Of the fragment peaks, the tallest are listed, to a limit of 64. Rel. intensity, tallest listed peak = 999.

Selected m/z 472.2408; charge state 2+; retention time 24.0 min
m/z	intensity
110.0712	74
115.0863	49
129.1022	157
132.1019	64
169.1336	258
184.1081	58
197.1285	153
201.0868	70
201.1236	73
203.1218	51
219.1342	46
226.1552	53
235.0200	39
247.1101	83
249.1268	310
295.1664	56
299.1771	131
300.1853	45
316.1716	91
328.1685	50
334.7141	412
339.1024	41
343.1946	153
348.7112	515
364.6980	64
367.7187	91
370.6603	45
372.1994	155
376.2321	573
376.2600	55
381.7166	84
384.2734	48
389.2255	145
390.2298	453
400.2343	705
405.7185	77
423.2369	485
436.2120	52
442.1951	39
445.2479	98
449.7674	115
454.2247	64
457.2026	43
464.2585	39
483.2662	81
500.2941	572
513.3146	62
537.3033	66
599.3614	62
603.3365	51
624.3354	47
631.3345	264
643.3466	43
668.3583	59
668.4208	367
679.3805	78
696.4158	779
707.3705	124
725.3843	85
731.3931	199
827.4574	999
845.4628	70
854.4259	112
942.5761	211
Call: KPPDVSTEA (confidence 90%)
Modifications: none | Elemental formula: C40H66N10O16 | Precursor error: +1.3 ppm | Bonds covered: 5 of 8 | Species: Homo sapiens | Order not fixed by the main ion series: K1-P2, P3-V5
Peaks accounted for: {"b2+": 226.1552, "b5+": 537.3033, "b6+": 624.3354, "b7+": 725.3843, "b8+": 854.4259, "y2-H2O+": 201.0868, "b7-H2O+": 707.3705}

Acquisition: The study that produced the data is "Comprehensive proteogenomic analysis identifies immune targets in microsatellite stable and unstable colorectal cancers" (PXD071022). Derived from Homo sapiens. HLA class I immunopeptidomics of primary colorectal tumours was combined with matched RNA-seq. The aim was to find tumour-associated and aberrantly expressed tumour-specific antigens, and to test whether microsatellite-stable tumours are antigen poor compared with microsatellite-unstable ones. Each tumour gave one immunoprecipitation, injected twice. The sample: material: primary tumor tissue (colon); clinical group: colorectal adenocarcinoma; extract: HLA class I peptides (W6/32 immunoprecipitation). Take into account that no protease digestion was applied to these peptides. Measurements were performed with Orbitrap Ascend as the instrument.